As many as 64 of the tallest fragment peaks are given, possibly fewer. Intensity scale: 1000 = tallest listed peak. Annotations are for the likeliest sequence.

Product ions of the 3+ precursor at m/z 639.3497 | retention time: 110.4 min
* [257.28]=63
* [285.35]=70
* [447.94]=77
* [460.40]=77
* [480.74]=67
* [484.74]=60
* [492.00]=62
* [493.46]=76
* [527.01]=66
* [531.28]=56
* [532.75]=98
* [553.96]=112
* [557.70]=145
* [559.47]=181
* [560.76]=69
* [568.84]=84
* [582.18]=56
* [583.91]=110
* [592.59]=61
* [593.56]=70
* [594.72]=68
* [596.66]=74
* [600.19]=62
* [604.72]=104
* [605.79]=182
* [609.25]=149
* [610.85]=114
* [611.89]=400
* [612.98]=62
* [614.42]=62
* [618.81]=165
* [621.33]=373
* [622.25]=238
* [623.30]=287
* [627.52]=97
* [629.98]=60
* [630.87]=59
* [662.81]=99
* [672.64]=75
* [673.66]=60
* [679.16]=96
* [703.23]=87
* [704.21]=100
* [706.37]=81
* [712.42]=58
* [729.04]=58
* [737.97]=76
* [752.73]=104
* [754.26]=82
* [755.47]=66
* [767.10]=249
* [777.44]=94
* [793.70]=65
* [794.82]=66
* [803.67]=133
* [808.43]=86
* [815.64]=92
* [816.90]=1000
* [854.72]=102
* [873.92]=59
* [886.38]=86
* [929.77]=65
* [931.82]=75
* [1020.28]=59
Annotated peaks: y4 at 460.40, y5 at 559.47, y6 at 672.64, y7 at 803.67, y8 at 931.82, y13^2 at 767.10, y14^2 at 816.90, b2 at 285.35, b7 at 854.72, b8^2 at 493.46, b9^2 at 557.70, b10^2 at 623.30, b12^2 at 729.04, b13^2 at 793.70, a2 at 257.28
First choice: (cam)-NLVNKEVMQMLVELAK (prob. 70%)
Measured neutral mass: 1915.027 Da

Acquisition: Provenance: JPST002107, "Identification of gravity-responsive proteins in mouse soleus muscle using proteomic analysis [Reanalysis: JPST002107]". Taxonomy: Mus musculus. Conditions of this sample: strain: C57BL/6J; material: soleus muscle; treatment: hypergravity. The protease used was trypsin. What were the spectra measured on? LTQ Orbitrap Elite. Fragment tolerance: 0.5 m/z.